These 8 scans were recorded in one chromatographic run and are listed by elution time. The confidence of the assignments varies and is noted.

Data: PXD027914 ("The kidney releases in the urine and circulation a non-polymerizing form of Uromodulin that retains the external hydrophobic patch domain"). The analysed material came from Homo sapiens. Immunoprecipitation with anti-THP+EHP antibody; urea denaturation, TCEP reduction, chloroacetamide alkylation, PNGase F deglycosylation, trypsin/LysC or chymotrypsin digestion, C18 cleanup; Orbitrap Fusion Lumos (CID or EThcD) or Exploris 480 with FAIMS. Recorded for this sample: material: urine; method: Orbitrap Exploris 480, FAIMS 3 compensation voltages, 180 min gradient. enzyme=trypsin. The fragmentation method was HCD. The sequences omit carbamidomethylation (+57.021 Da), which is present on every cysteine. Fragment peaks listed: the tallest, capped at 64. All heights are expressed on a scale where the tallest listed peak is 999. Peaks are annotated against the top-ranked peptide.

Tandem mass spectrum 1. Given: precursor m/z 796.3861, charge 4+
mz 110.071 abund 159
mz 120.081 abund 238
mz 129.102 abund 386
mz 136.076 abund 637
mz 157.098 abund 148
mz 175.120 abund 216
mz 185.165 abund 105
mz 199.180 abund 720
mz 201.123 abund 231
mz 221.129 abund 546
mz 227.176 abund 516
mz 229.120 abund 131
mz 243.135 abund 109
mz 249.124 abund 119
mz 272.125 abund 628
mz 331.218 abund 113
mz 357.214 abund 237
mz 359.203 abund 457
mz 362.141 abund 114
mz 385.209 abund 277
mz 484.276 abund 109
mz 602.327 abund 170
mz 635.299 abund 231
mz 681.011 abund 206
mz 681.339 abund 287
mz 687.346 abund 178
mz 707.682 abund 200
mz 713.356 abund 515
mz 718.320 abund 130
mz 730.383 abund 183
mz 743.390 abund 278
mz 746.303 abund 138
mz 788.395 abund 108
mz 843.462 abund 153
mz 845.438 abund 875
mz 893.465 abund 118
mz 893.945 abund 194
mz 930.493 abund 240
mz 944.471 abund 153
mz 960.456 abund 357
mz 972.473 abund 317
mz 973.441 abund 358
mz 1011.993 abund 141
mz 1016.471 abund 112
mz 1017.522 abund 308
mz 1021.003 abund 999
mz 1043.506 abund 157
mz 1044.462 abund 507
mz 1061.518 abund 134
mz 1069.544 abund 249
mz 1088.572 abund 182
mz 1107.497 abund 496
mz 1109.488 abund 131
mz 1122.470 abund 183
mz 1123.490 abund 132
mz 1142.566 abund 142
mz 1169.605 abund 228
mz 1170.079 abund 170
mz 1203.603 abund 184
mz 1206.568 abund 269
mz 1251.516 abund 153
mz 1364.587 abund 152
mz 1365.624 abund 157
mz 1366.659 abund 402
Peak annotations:
m/z 175.120: y1 +R
m/z 331.218: y2 +R
m/z 843.462: y6
m/z 743.390: y11(2+)
m/z 972.473: y16(2+)
m/z 1021.003: y17(2+) +P
m/z 681.011: y17(3+)
m/z 1069.544: y18(2+) +P
m/z 713.356: y18(3+)
m/z 249.124: b2 +TF
m/z 746.303: b6
m/z 1044.462: b10
m/z 1011.993: y17-H2O(2+)
m/z 1123.490: b11-H2O
m/z 718.320: b15-H2O(2+)
m/z 221.129: a2
m/z 1016.471: a10
m/z 110.071: imm(H)
m/z 120.081: imm(F)
Sequence: TFEACHVAGAPPGTGQDNWLQTHFVERR isolated at M+1
Posterior probability: 90%
Source protein: Ephrin type-B receptor 6 (EPHB6, O15197)
Residues: 71-98
Protein's organism: Homo sapiens
Precursor neutral mass: 3181.515 Da (M+1 peak)

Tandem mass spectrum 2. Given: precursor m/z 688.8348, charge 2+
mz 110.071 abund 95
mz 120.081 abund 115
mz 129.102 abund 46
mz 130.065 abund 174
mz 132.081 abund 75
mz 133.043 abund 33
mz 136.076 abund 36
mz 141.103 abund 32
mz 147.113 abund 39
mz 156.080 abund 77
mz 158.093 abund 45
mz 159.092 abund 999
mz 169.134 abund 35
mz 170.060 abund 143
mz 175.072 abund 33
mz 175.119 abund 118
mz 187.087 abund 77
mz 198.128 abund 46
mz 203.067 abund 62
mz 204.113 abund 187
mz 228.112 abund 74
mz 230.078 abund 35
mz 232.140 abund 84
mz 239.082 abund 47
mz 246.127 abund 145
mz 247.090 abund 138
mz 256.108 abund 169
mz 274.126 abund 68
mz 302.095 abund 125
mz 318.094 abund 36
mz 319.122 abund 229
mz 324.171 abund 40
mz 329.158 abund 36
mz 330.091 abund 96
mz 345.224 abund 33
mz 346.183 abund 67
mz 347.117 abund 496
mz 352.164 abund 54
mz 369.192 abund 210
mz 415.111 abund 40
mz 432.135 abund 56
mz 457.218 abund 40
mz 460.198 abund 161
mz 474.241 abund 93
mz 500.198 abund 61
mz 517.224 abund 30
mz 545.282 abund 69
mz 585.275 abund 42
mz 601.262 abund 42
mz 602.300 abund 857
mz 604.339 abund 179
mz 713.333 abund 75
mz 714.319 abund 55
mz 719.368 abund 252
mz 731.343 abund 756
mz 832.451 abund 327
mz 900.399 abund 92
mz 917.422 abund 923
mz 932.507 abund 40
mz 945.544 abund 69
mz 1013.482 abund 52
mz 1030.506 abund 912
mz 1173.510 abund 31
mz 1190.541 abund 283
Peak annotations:
m/z 175.119: y1 +R
m/z 232.140: y2 +G
m/z 345.224: y3 +L
m/z 604.339: y6 +TSA
m/z 719.368: y7 +N[Deamidated]
m/z 832.451: y8 +L
m/z 945.544: y9 +L
m/z 203.067: b2 +SD
m/z 318.094: b3 +D
m/z 432.135: b4 +N
m/z 158.093: y1-NH3
m/z 415.111: b4-NH3
m/z 175.072: a2
Sequence: SDDNLLN[Deamidated]TSALGR
Posterior probability: 90%
Source protein: BPI fold-containing family B member 2 (BPIFB2, Q8N4F0)
Residues: 287-299
Protein's organism: Homo sapiens
Precursor neutral mass: 1375.655 Da

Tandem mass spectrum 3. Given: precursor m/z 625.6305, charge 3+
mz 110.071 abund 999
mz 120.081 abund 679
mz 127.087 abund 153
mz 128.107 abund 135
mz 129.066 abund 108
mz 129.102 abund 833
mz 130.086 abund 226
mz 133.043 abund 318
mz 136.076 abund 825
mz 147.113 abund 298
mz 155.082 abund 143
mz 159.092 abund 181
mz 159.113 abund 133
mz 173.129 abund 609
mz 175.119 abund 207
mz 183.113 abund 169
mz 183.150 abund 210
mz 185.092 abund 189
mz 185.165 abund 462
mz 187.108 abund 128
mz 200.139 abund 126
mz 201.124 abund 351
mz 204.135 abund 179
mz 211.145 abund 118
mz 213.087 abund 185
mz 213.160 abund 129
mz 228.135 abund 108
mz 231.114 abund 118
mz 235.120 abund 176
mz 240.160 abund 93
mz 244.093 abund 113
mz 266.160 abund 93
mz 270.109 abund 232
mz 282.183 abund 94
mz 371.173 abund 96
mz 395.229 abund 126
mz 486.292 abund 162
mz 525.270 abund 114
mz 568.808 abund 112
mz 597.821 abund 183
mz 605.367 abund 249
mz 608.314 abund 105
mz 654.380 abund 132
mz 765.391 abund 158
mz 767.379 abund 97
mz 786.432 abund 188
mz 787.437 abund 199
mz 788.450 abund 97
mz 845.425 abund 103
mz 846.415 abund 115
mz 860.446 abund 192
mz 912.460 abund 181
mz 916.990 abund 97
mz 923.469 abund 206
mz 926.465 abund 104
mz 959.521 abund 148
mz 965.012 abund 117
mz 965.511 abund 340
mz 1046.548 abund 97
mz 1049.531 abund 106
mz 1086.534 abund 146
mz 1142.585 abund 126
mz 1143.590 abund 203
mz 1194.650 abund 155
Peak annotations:
m/z 147.113: y1 +K
m/z 395.229: y3 +FT
m/z 605.367: y5 +PI
m/z 765.391: y6 +C
m/z 923.469: y8 +SA
m/z 1086.534: y9 +Y
m/z 187.108: b2 +VS
m/z 129.102: y1-H2O
m/z 130.086: y1-NH3
m/z 159.113: a2
m/z 371.173: CPI internal
m/z 120.081: imm(F)
m/z 133.043: imm(C(cam))
m/z 136.076: imm(Y)
Sequence: VSSGGQCLYSACPIFTK
Posterior probability: 90%
Source protein: Beta-defensin 1 (DEFB1, P60022)
Residues: 38-54
Protein's organism: Homo sapiens
Precursor neutral mass: 1873.870 Da

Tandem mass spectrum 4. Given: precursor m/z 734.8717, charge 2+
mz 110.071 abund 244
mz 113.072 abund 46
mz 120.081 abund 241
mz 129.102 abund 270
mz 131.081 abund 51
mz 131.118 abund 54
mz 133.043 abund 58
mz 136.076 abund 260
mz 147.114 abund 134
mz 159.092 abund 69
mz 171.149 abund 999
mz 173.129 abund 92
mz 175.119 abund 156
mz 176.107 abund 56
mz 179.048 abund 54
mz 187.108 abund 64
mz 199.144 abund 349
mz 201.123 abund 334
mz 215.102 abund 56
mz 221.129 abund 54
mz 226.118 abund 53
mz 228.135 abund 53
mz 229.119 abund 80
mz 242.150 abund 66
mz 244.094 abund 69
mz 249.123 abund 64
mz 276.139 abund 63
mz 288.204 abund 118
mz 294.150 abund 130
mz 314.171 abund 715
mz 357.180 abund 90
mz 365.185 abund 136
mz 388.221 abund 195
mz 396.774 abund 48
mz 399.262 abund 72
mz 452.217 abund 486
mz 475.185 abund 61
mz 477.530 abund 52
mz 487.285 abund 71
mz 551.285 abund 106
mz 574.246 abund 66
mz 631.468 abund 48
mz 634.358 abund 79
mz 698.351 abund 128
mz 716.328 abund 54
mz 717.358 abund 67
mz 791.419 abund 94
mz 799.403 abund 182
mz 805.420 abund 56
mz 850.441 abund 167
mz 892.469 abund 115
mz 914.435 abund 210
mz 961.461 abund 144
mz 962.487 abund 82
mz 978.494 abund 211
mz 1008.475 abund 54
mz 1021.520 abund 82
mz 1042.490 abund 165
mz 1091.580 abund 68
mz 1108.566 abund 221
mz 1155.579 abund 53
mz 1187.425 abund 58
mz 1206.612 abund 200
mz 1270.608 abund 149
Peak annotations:
m/z 147.114: y1 +K
m/z 294.150: y2 +M[Oxidation]
m/z 365.185: y3 +A
m/z 452.217: y4 +S
m/z 551.285: y5 +V
m/z 698.351: y6 +F
m/z 799.403: y7 +T
m/z 914.435: y8 +D
m/z 1042.490: y9 +Q
m/z 1155.579: y10 +L
m/z 1270.608: y11 +D
m/z 199.144: b2 +VV
m/z 314.171: b3 +D
m/z 129.102: y1-H2O
m/z 276.139: y2-H2O
m/z 388.221: y4-CH4SO
m/z 487.285: y5-CH4SO
m/z 634.358: y6-CH4SO
m/z 978.494: y9-CH4SO
m/z 1091.580: y10-CH4SO
m/z 171.149: a2
m/z 187.108: VS internal
m/z 201.123: DL-CO internal
m/z 215.102: VD internal
m/z 221.129: TF-CO internal
m/z 229.119: DL internal
m/z 242.150: LQ internal
m/z 244.094: QD internal
m/z 249.123: TF internal
m/z 357.180: DLQ internal
m/z 120.081: imm(F)
Sequence: VVDLQDTFVSAM[Oxidation]K
Posterior probability: 99%
Source protein: Plasma serine protease inhibitor (SERPINA5, P05154)
Residues: 138-150
Protein's organism: Homo sapiens
Precursor neutral mass: 1467.729 Da

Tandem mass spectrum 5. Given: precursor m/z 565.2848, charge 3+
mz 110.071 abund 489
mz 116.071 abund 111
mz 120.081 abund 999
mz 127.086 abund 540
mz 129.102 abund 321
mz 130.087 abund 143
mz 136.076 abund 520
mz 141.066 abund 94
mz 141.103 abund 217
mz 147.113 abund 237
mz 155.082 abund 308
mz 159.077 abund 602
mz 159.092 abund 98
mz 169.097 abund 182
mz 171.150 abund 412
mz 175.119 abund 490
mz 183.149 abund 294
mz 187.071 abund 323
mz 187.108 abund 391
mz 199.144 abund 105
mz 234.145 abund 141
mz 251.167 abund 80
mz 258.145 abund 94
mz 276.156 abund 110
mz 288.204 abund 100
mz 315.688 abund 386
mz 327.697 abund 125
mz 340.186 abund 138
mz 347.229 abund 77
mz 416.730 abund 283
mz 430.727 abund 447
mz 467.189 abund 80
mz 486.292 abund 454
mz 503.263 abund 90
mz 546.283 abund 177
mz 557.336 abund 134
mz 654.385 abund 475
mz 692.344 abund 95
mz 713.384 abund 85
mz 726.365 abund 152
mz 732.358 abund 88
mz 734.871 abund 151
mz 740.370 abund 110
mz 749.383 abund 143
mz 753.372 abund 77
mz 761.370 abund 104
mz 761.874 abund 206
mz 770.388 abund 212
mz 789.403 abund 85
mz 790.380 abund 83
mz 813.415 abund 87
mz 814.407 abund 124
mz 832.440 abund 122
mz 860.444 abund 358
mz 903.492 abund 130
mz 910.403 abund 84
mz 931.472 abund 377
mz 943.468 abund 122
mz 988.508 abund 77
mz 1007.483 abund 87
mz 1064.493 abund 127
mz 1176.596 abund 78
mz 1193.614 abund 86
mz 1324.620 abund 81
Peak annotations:
m/z 175.119: y1 +R
m/z 251.167: y4(2+) +GLR
m/z 315.688: y5(2+) +E
m/z 503.263: y8(2+) +PYD
m/z 734.871: y12(2+)
m/z 770.388: y13(2+) +A
m/z 546.283: y14(3+) +P
m/z 155.082: b2 +GP
m/z 761.874: y13-NH3(2+)
m/z 127.086: a2
m/z 136.076: imm(Y)
Sequence: GPAGSYRPYDEGLRR
Posterior probability: 90%
Source protein: Lysosomal alpha-glucosidase (GAA, P10253)
Residues: 450-464
Protein's organism: Homo sapiens
Precursor neutral mass: 1692.833 Da

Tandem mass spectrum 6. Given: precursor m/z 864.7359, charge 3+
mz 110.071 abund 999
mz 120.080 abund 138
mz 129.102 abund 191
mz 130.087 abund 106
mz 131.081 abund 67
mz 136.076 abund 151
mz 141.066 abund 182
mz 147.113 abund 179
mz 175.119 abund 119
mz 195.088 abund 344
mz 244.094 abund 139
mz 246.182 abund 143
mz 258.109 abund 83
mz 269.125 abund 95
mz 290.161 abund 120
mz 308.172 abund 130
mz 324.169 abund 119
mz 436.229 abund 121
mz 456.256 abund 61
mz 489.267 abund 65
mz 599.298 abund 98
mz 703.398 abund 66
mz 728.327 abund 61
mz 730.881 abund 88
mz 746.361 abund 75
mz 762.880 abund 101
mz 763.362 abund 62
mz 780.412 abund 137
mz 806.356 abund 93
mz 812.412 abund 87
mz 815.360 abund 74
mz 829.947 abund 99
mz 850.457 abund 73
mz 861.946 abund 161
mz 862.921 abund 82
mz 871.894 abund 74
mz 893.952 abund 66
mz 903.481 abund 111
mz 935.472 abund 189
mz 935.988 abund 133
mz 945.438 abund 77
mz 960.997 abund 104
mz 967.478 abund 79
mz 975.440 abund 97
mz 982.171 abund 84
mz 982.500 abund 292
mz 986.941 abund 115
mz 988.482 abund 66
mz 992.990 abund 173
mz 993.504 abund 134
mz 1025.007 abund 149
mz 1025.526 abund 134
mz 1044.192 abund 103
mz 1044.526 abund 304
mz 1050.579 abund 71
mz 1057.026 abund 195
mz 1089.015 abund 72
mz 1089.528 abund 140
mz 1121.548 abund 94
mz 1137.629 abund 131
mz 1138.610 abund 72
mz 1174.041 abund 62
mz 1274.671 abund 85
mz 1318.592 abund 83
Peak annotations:
m/z 175.119: y1 +R
m/z 762.880: y13(2+)
m/z 812.412: y14(2+) +V
m/z 893.952: y15(2+) +Y
m/z 967.478: y16(2+) +F
m/z 1089.015: y18(2+) +QD
m/z 141.066: b2-H2O
m/z 269.125: b3-H2O
m/z 131.081: a2
m/z 120.080: imm(F)
m/z 136.076: imm(Y)
Sequence: GTQEQDFYVTSETVVRVPM[Dioxidation]MSR
Posterior probability: 20%
Not ruled out: GTQEQDFYVTSETVVRVPMM[Dioxidation]SR (15%)
Same sequence; the site is what is uncertain.
Precursor neutral mass: 2591.186 Da

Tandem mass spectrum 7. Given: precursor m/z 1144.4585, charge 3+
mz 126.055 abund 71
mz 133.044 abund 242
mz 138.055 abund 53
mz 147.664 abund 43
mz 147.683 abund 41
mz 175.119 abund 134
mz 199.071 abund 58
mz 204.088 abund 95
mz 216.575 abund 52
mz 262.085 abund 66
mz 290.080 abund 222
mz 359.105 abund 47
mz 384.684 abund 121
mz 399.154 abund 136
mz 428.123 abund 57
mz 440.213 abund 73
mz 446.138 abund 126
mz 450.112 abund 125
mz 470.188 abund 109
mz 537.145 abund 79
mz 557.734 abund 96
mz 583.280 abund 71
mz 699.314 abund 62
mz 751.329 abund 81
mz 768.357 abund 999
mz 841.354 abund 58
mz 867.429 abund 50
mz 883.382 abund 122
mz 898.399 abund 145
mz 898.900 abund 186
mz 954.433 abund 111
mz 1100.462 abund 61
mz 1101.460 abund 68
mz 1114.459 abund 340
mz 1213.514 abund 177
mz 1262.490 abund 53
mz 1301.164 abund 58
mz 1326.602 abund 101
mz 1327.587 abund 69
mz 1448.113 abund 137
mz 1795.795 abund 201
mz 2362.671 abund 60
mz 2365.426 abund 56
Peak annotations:
m/z 175.119: y1 +R
m/z 768.357: y6
m/z 384.684: y6(2+)
m/z 883.382: y7 +D
m/z 954.433: y8 +A
m/z 1114.459: y9 +C
m/z 557.734: y9(2+)
m/z 1213.514: y10 +V
m/z 1326.602: y11 +L
m/z 699.314: y12(2+) +A
m/z 1795.795: y16
m/z 898.399: y16(2+)
m/z 1327.587: y24(2+)
m/z 1448.113: y27(2+) +PGS
m/z 290.080: b2 +CE
m/z 450.112: b3 +C
m/z 537.145: b4 +S
m/z 751.329: y6-NH3
m/z 841.354: y15-NH3(2+)
m/z 133.044: a1
m/z 262.085: a2
m/z 399.154: PEGD internal
m/z 470.188: PEGDA internal
m/z 898.900: y16(2+) iso1
Sequence: CECSPGSCGPGLDCVPEGDALVCADPCQAHR
Posterior probability: 90%
Source protein: Uromodulin (UMOD, P07911)
Residues: 148-178
Protein's organism: Homo sapiens
Precursor neutral mass: 3430.354 Da

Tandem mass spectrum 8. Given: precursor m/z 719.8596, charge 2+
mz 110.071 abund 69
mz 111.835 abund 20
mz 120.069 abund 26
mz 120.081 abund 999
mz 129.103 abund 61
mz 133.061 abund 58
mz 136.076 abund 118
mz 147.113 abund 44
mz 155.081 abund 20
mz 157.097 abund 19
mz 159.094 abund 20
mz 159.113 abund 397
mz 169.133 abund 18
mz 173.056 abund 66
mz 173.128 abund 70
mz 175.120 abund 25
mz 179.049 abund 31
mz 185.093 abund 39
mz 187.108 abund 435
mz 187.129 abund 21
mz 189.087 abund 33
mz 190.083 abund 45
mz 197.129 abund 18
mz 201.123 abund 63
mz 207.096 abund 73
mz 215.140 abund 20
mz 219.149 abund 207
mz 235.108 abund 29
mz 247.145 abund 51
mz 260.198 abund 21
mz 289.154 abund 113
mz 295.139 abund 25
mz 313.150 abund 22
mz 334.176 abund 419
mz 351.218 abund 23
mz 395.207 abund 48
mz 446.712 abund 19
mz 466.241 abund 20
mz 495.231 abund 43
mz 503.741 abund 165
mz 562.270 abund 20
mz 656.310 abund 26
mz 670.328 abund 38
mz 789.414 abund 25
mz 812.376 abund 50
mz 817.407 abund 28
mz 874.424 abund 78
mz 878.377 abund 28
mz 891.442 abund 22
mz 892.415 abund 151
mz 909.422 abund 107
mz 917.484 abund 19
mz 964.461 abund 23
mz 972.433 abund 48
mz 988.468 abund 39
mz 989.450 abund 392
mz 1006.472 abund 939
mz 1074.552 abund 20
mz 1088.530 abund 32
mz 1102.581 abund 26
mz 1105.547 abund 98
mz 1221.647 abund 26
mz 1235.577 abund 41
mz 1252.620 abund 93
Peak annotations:
m/z 147.113: y1 +K
m/z 260.198: y2 +L
m/z 1006.472: y8
m/z 503.741: y8(2+)
m/z 1105.547: y9 +V
m/z 1252.620: y10 +F
m/z 670.328: y11(2+) +S
m/z 187.108: b2 +VS
m/z 334.176: b3 +F
m/z 129.103: y1-H2O
m/z 988.468: y8-H2O
m/z 989.450: y8-NH3
m/z 495.231: y8-NH3(2+)
m/z 1088.530: y9-NH3
m/z 1235.577: y10-NH3
m/z 159.113: a2
m/z 219.149: FV-CO internal
m/z 235.108: SF internal
m/z 247.145: FV internal
m/z 120.081: imm(F)
Sequence: VSFVCD[Dehydrated]EGFRLK
Posterior probability: 45%
Not ruled out: VSFVCDE[Dehydrated]GFRLK (40%)
Same sequence; the site is what is uncertain.
Source protein: Complement receptor type 1 (CR1, P17927)
Protein's organism: Homo sapiens
Precursor neutral mass: 1437.705 Da